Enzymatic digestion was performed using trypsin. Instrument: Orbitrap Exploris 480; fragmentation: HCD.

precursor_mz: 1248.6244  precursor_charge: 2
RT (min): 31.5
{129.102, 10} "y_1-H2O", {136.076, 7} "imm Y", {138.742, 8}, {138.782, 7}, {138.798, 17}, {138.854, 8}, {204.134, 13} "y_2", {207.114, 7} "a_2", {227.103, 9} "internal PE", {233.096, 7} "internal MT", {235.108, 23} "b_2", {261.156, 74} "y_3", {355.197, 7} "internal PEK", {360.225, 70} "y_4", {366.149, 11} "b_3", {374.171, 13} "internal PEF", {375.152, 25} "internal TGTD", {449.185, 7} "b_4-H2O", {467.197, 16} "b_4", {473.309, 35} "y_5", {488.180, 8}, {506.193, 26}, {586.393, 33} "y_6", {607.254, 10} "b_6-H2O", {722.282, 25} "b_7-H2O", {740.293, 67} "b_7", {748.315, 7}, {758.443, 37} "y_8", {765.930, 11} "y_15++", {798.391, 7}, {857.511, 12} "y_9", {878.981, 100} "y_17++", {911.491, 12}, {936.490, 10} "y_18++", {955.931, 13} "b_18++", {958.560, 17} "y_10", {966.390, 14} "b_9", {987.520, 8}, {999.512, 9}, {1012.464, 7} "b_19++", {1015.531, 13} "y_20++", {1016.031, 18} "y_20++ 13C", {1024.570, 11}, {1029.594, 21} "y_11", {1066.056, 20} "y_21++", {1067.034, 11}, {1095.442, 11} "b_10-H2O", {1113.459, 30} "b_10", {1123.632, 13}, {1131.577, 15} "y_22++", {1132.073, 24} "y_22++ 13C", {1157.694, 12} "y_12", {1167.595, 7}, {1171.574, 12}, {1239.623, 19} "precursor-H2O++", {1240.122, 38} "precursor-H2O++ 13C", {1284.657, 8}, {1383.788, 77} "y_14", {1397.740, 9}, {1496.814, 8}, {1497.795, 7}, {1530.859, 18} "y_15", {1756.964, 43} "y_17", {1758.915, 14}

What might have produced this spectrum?
YAMTGTDPEFPEKATVGDIIVGGK (confidence 99%)

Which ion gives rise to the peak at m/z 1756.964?
The peak at m/z 1756.964 comes from y_17, that is, the last 17 residues (PEFPEKATVGDIIVGGK), charge 1+.

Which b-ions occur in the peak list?
b2, b3, b4, b7, b9, b10, b18 and b19.

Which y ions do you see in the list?
y2, y3, y4, y5, y6, y8, y9, y10, y11, y12, y14, y15, y17, y18, y20, y21 and y22.